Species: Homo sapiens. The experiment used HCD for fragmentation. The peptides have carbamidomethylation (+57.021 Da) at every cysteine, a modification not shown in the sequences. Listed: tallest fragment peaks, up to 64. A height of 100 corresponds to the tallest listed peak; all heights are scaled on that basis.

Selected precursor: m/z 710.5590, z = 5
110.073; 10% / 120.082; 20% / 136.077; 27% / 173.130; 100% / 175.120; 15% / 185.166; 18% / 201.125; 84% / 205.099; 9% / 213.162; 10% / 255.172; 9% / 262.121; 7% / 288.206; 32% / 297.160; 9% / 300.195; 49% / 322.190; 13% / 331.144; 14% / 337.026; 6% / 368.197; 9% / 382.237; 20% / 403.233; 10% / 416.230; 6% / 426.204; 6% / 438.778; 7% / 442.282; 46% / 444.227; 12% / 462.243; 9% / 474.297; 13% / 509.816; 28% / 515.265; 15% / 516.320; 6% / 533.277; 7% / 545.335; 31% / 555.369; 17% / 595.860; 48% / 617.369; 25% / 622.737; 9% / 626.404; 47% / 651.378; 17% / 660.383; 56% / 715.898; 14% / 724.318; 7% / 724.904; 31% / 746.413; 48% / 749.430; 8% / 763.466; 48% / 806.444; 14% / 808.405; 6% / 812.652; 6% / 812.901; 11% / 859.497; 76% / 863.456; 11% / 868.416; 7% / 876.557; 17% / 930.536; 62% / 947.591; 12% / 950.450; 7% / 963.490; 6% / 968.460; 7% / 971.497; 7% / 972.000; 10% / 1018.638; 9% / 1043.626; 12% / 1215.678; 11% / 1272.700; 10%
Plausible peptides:
* [+43.0058]-QGHLRSLVLGDN[+0.9840]CLSENYEETAAALHALPGLR (0.55)
* [+43.0058]-QGHLRSLVLGDNCLSENYEETAAALHALPGLR as its M+1 isotope (0.25)
* [+43.0058]-Q[+0.9840]GHLRSLVLGDNCLSENYEETAAALHALPGLR (0.10)
* something else (0.10)
Matched peaks for the first candidate: 110.073 imm H | 136.077 imm Y | 173.130 int(SL-CO) | 175.120 y1+ | 185.166 int(LV-CO) | 201.125 int(SL) | 213.162 int(LV) | 288.206 y2+ | 300.195 int(SLV) | 322.190 int(ALH) | 382.237 y7++ | 438.778 y8++ | 442.282 y4+ | 474.297 y9++ | 509.816 y10++ | 545.335 y11++ | 555.369 y5+ | 595.860 y12++ | 626.404 y6+ | 651.378 y13-H2O++ | 660.383 y13++ | 715.898 y14-H2O++ | 724.904 y14++ | 763.466 y7+ | 806.444 y15++ | 863.456 y16++ | 876.557 y8+ | 947.591 y9+ | 971.497 y18++ | 972.000 y18++ isotope